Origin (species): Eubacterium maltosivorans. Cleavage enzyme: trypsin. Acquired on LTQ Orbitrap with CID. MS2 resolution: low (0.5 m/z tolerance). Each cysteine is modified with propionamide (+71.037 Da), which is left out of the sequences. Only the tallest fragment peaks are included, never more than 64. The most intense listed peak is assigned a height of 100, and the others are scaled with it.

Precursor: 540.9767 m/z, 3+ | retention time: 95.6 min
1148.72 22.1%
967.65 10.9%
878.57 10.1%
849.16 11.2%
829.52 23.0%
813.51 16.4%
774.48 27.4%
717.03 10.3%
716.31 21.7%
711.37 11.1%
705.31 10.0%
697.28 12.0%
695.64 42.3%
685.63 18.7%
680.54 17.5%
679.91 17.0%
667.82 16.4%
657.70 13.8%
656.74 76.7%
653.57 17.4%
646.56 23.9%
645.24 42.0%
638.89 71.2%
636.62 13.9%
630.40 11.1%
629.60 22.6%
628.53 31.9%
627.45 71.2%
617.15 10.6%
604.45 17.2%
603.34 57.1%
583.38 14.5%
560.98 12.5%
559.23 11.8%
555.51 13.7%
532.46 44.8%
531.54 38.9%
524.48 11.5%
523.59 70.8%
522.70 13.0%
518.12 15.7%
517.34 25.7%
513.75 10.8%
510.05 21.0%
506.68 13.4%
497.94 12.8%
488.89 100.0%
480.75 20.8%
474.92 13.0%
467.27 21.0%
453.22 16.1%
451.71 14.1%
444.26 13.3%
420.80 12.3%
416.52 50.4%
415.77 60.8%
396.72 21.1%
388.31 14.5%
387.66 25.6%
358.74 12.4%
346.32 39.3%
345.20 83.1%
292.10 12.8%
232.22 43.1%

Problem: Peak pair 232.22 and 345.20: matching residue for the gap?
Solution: The distance between the peaks is 112.98, which fits the residue mass of leucine or isoleucine (L/I), 113.08.

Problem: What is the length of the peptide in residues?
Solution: Number of residues: 15.

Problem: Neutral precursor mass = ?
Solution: By the relation M = (m/z − 1.00728) × 3, M is 1619.908 Da.

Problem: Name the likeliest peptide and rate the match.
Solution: YKPEVVLFGATAIGR
Probability correct: 99%

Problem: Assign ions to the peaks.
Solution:
ion	m/z
b8(2+)	488.89
y3	345.20
b12(2+)	638.89
b11(2+)	603.34
y2	232.22
b13(2+)	695.64
y7	645.24
y5	517.34
b7	829.52
b6	716.31
y8(2+)	396.72
y9(2+)	453.22
b2	292.10
b6(2+)	358.74
y12(2+) or b5	617.15

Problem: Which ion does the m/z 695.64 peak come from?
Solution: The peak at m/z 695.64 is assigned to b13(2+), which represents the first 13 residues (YKPEVVLFGATAI), charge 2+.

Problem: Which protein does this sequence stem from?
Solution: Electron transfer flavoprotein subunit alpha/FixB family protein (CPZ25_015220, A0A4P9CCM2), residues 93 to 107.

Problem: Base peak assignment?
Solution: That peak, m/z 488.89, is b8(2+): the first 8 residues (YKPEVVLF), charge 2+.